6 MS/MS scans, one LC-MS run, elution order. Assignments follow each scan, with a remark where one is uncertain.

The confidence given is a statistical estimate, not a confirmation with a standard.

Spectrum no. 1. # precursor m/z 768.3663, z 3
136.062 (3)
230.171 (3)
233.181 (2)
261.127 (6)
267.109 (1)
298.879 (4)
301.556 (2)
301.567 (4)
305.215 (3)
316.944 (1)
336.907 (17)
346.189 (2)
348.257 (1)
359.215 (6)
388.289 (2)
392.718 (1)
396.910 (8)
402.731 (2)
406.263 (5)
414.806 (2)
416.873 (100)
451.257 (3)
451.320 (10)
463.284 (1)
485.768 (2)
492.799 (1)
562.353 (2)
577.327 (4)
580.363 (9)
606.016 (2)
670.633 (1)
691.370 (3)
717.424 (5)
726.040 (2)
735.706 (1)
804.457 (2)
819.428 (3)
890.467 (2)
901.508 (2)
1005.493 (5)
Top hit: [TMTpro]-TGNNQADTES[Phospho]PSHEK[TMTpro] (98%)
Modifications: a TMTpro tag on the N-terminus, phosphorylation on S10 and a TMTpro tag on K15
Calculated monoisotopic mass: 2302.0724 Da
Explained intensity: 30%
Bonds covered: 12 of 14
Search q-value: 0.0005
Source protein: Voltage-dependent L-type calcium channel subunit alpha-1C (Cacna1c, Q01815)
Precursor neutral mass: 2302.077 Da
Peak labels:
136.062 (3) <unknown>
230.171 (3) <unknown>
233.181 (2) <unknown>
261.127 (6) <unknown>
267.109 (1) <unknown>
298.879 (4) <unknown>
301.556 (2) <unknown>
301.567 (4) <unknown>
305.215 (3) <tag ion>
316.944 (1) <unknown>
336.907 (17) <unknown>
346.189 (2) <unknown>
348.257 (1) <unknown>
359.215 (6) <y3++>
388.289 (2) <unknown>
392.718 (1) <unknown>
396.910 (8) <unknown>
402.731 (2) <y4++>
406.263 (5) <b1+>
414.806 (2) <unknown>
416.873 (100) <unknown>
451.257 (3) <y5++>
451.320 (10) <y1+>
463.284 (1) <b2+>
485.768 (2) <y6-H3PO4++>
492.799 (1) <unknown>
562.353 (2) <y2-H2O+>
577.327 (4) <b3+>
580.363 (9) <y2+>
606.016 (2) <unknown>
670.633 (1) <unknown>
691.370 (3) <b4+>
717.424 (5) <y3+>
726.040 (2) <unknown>
735.706 (1) <p-H3PO4+++>
804.457 (2) <y4+>
819.428 (3) <b5+>
890.467 (2) <b6+>
901.508 (2) <y5+>
1005.493 (5) <b7+>

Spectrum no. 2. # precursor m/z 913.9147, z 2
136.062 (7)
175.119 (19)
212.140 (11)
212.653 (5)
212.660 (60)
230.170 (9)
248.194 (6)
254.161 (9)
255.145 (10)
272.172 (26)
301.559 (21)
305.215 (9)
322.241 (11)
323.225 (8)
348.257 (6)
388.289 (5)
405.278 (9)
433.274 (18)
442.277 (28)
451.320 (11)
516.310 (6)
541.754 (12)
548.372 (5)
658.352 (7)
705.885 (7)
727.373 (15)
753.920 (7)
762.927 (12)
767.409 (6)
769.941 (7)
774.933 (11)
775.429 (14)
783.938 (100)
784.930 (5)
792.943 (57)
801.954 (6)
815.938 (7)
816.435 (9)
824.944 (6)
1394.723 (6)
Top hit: [TMTpro]-QM[Oxidation]S[Phospho]VRS[Phospho]SEGIPR (90%); else [TMTpro]-QM[Oxidation]S[Phospho]VRSS[Phospho]EGIPR (10%)
Modifications: a TMTpro tag on the N-terminus, oxidation on M2, phosphorylation on S3 and phosphorylation on S6
Calculated monoisotopic mass: 1825.8120 Da
Explained intensity: 26%
Bonds covered: 5 of 11
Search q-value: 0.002
Source protein: Breast carcinoma-amplified sequence 1 homolog (Bcas1, Q80YN3)
Precursor neutral mass: 1825.815 Da
Peak labels for the leading candidate:
136.062 (7) <unknown>
175.119 (19) <y1+>
212.140 (11) <unknown>
212.653 (5) <unknown>
212.660 (60) <unknown>
230.170 (9) <unknown>
248.194 (6) <unknown>
254.161 (9) <y2-H2O+>
255.145 (10) <y2-NH3+>
272.172 (26) <y2+>
301.559 (21) <unknown>
305.215 (9) <tag ion>
322.241 (11) <unknown>
323.225 (8) <unknown>
348.257 (6) <unknown>
388.289 (5) <unknown>
405.278 (9) <a1+>
433.274 (18) <b1+>
442.277 (28) <y4+>
451.320 (11) <unknown>
516.310 (6) <b2-CH4SO+>
541.754 (12) <unknown>
548.372 (5) <unknown>
658.352 (7) <y6+>
705.885 (7) <unknown>
727.373 (15) <y7-H3PO4+>
753.920 (7) <unknown>
762.927 (12) <unknown>
767.409 (6) <unknown>
769.941 (7) <unknown>
774.933 (11) <unknown>
775.429 (14) <unknown>
783.938 (100) <unknown>
784.930 (5) <unknown>
792.943 (57) <unknown>
801.954 (6) <unknown>
815.938 (7) <unknown>
816.435 (9) <unknown>
824.944 (6) <unknown>
1394.723 (6) <unknown>

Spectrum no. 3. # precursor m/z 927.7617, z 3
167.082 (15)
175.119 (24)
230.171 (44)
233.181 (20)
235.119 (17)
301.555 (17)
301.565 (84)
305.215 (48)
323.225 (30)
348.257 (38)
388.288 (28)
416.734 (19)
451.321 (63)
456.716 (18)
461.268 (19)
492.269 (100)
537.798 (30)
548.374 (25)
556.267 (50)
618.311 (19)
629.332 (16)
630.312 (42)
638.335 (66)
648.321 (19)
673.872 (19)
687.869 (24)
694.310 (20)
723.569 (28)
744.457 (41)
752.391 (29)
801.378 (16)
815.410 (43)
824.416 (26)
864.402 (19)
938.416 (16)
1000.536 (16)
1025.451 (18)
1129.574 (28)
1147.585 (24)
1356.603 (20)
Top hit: [TMTpro]-RSSAGS[Phospho]LESNVEGSIISS[Phospho]PHM[Oxidation]R (25%); else [TMTpro]-RS[Phospho]SAGSLESNVEGSIISS[Phospho]PHM[Oxidation]R (25%); else [TMTpro]-RSS[Phospho]AGSLESNVEGSIISS[Phospho]PHM[Oxidation]R (15%)
Precursor neutral mass: 2780.263 Da
Peak labels for the leading candidate:
167.082 (15) <unknown>
175.119 (24) <y1+>
230.171 (44) <unknown>
233.181 (20) <unknown>
235.119 (17) <unknown>
301.555 (17) <unknown>
301.565 (84) <unknown>
305.215 (48) <tag ion>
323.225 (30) <unknown>
348.257 (38) <unknown>
388.288 (28) <unknown>
416.734 (19) <b6-H3PO4++>
451.321 (63) <unknown>
456.716 (18) <b6-H2O++>
461.268 (19) <unknown>
492.269 (100) <y4-CH4SO+>
537.798 (30) <b8-H3PO4++>
548.374 (25) <unknown>
556.267 (50) <y4+>
618.311 (19) <unknown>
629.332 (16) <unknown>
630.312 (42) <b9++>
638.335 (66) <b10-H3PO4++>
648.321 (19) <unknown>
673.872 (19) <unknown>
687.869 (24) <b11-H3PO4++>
694.310 (20) <unknown>
723.569 (28) <unknown>
744.457 (41) <unknown>
752.391 (29) <b12-H3PO4++>
801.378 (16) <b12++>
815.410 (43) <unknown>
824.416 (26) <b14-H3PO4++>
864.402 (19) <b14-H2O++>
938.416 (16) <unknown>
1000.536 (16) <unknown>
1025.451 (18) <unknown>
1129.574 (28) <unknown>
1147.585 (24) <unknown>
1356.603 (20) <b10-NH3+>

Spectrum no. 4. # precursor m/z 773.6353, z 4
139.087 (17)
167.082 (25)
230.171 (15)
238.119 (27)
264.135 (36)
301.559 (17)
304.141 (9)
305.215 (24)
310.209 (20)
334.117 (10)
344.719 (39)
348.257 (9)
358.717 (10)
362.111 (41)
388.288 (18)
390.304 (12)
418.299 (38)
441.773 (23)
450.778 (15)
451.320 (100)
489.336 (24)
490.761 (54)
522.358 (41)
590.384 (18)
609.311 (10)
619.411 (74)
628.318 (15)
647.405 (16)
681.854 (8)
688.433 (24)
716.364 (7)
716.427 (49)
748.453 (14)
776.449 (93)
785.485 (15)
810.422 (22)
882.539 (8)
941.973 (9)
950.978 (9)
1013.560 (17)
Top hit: [TMTpro]-LATGEPAS[Phospho]PHDSLGHSGLPPS[Phospho]PAK[TMTpro] (98%)
Modifications: a TMTpro tag on the N-terminus, phosphorylation on S8, phosphorylation on S21 and a TMTpro tag on K24
Calculated monoisotopic mass: 3090.5074 Da
Explained intensity: 72%
Bonds covered: 10 of 23
Source protein: Voltage-dependent P/Q-type calcium channel subunit alpha-1A (Cacna1a, P97445)
Precursor neutral mass: 3090.512 Da
Peak labels:
139.087 (17) <unknown>
167.082 (25) <unknown>
230.171 (15) <unknown>
238.119 (27) <unknown>
264.135 (36) <unknown>
301.559 (17) <unknown>
304.141 (9) <unknown>
305.215 (24) <tag ion>
310.209 (20) <y3++>
334.117 (10) <unknown>
344.719 (39) <y4-H3PO4++>
348.257 (9) <unknown>
358.717 (10) <unknown>
362.111 (41) <internal-PPS[Phospho]>
388.288 (18) <unknown>
390.304 (12) <a1+>
418.299 (38) <b1+>
441.773 (23) <y6-H3PO4++>
450.778 (15) <unknown>
451.320 (100) <y1+>
489.336 (24) <b2+>
490.761 (54) <y6++>
522.358 (41) <y2+>
590.384 (18) <b3+>
609.311 (10) <unknown>
619.411 (74) <y3+>
628.318 (15) <unknown>
647.405 (16) <b4+>
681.854 (8) <b11-H3PO4++>
688.433 (24) <y4-H3PO4+>
716.364 (7) <y11++>
716.427 (49) <unknown>
748.453 (14) <a5+>
776.449 (93) <b5+>
785.485 (15) <y5-H3PO4+>
810.422 (22) <b14-H3PO4++>
882.539 (8) <y6-H3PO4+>
941.973 (9) <unknown>
950.978 (9) <b17-H3PO4++>
1013.560 (17) <b8-H3PO4+>

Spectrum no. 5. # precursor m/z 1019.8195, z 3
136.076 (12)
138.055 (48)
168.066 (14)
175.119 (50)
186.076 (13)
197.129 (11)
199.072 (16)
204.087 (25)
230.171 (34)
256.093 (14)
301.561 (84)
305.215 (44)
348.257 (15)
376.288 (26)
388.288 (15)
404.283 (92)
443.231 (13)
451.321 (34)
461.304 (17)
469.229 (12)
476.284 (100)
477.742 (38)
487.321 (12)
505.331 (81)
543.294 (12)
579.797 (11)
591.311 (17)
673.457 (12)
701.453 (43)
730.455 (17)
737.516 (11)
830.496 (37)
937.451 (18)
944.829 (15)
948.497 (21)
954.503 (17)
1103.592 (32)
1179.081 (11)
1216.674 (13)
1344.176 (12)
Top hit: [TMTpro]-VTPVEGSEIGSETLSVS[Phospho]S[Phospho]SRDSTLR (5%); else [TMTpro]-VTPVEGSEIGSETLS[Phospho]VSS[Phospho]SRDSTLR (5%); else [TMTpro]-VTPVEGSEIGS[Phospho]ETLSVSS[Phospho]SRDSTLR (5%); else [TMTpro]-VTPVEGSEIGSETLS[Phospho]VS[Phospho]SSRDSTLR (5%)
Precursor neutral mass: 3056.437 Da
Peak labels for the leading candidate:
136.076 (12) <unknown>
138.055 (48) <unknown>
168.066 (14) <unknown>
175.119 (50) <y1+>
186.076 (13) <unknown>
197.129 (11) <internal-PV>
199.072 (16) <unknown>
204.087 (25) <unknown>
230.171 (34) <unknown>
256.093 (14) <unknown>
301.561 (84) <unknown>
305.215 (44) <tag ion>
348.257 (15) <unknown>
376.288 (26) <a1+>
388.288 (15) <unknown>
404.283 (92) <b1+>
443.231 (13) <unknown>
451.321 (34) <unknown>
461.304 (17) <unknown>
469.229 (12) <unknown>
476.284 (100) <y4+>
477.742 (38) <unknown>
487.321 (12) <b2-H2O+>
505.331 (81) <b2+>
543.294 (12) <unknown>
579.797 (11) <unknown>
591.311 (17) <y5+>
673.457 (12) <a4+>
701.453 (43) <b4+>
730.455 (17) <unknown>
737.516 (11) <unknown>
830.496 (37) <b5+>
937.451 (18) <unknown>
944.829 (15) <unknown>
948.497 (21) <unknown>
954.503 (17) <unknown>
1103.592 (32) <b8+>
1179.081 (11) <unknown>
1216.674 (13) <b9+>
1344.176 (12) <unknown>

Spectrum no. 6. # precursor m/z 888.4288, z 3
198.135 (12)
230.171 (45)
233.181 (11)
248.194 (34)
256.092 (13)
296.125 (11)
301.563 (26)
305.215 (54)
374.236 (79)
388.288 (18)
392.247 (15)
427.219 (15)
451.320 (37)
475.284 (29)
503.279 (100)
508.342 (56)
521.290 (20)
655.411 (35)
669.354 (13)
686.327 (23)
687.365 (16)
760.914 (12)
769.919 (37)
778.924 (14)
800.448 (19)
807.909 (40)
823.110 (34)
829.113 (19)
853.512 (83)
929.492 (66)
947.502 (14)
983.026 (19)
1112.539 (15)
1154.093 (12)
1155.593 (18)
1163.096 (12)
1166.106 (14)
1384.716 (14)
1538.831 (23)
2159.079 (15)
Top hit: [TMTpro]-SEPS[Phospho]LEPESFRS[Phospho]PTFGK[TMTpro] (85%); else [TMTpro]-SEPS[Phospho]LEPES[Phospho]FRSPTFGK[TMTpro] (10%); else [TMTpro]-S[Phospho]EPSLEPESFRS[Phospho]PTFGK[TMTpro] (5%)
Modifications: a TMTpro tag on the N-terminus, phosphorylation on S4, phosphorylation on S12 and a TMTpro tag on K17
Calculated monoisotopic mass: 2662.2578 Da
Explained intensity: 51%
Bonds covered: 6 of 16
Source protein: Palmitoyltransferase ZDHHC5 (Zdhhc5, Q8VDZ4)
Precursor neutral mass: 2662.265 Da
Peak labels for the leading candidate:
198.135 (12) <unknown>
230.171 (45) <unknown>
233.181 (11) <unknown>
248.194 (34) <unknown>
256.092 (13) <unknown>
296.125 (11) <unknown>
301.563 (26) <unknown>
305.215 (54) <tag ion>
374.236 (79) <unknown>
388.288 (18) <unknown>
392.247 (15) <b1+>
427.219 (15) <unknown>
451.320 (37) <y1+>
475.284 (29) <unknown>
503.279 (100) <b2-H2O+>
508.342 (56) <y2+>
521.290 (20) <b2+>
655.411 (35) <y3+>
669.354 (13) <unknown>
686.327 (23) <unknown>
687.365 (16) <b4-H3PO4+>
760.914 (12) <unknown>
769.919 (37) <y11-H3PO4++>
778.924 (14) <unknown>
800.448 (19) <b5-H3PO4+>
807.909 (40) <unknown>
823.110 (34) <unknown>
829.113 (19) <unknown>
853.512 (83) <y5+>
929.492 (66) <b6-H3PO4+>
947.502 (14) <unknown>
983.026 (19) <unknown>
1112.539 (15) <unknown>
1154.093 (12) <unknown>
1155.593 (18) <b8-H3PO4+>
1163.096 (12) <unknown>
1166.106 (14) <unknown>
1384.716 (14) <unknown>
1538.831 (23) <y11-H3PO4+>
2159.079 (15) <unknown>

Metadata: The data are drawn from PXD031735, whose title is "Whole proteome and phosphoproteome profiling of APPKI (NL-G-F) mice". Organism(s): Mus musculus. Brain proteome and phosphoproteome of APP knock-in (NL-G-F) mice were profiled with TMT labelling and compared with wild type controls to understand molecular changes in amyloid pathology. Conditions of this sample: material: brain. Proteins were subjected to digestion with trypsin. Acquisition: HCD on Q Exactive HF.